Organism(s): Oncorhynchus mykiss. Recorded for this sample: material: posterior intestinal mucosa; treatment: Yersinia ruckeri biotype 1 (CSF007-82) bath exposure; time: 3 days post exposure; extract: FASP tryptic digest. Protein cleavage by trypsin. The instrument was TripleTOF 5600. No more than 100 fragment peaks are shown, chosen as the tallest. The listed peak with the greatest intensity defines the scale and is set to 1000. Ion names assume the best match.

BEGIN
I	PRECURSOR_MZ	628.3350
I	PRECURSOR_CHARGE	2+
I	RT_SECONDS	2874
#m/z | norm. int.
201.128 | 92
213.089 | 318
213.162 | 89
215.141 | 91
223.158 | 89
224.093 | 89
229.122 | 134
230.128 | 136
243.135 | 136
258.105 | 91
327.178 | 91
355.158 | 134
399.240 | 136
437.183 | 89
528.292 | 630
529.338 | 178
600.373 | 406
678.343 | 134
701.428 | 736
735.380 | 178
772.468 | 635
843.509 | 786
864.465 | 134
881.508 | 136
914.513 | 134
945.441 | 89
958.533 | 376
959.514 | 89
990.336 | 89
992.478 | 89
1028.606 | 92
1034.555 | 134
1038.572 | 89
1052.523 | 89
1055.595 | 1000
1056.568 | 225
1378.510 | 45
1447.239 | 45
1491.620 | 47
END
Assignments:
- y(4), 529.338
- y(5), 600.373
- y(6), 701.428
- y(7), 772.468
- y(8), 843.509
- y(9), 958.533
- y(10), 1055.595
- y(10)++, 528.292
- y(3)-NH3, 399.240
- y(10)-NH3, 1038.572
- int. PD, 213.089
- int. PDAA, 355.158
Ranking:
* AEPDAATALLQR (prob. 0.99)
Chemical formula: C53H90N16O19 | Precursor error: -1.1 ppm | Source protein: Zgc:162396 (LOC110520216, A0A8C7VMF6) | Protein positions: 227-238 | Measured neutral mass: 1254.655 Da | Order taken from the database: A1-E2, L9-R12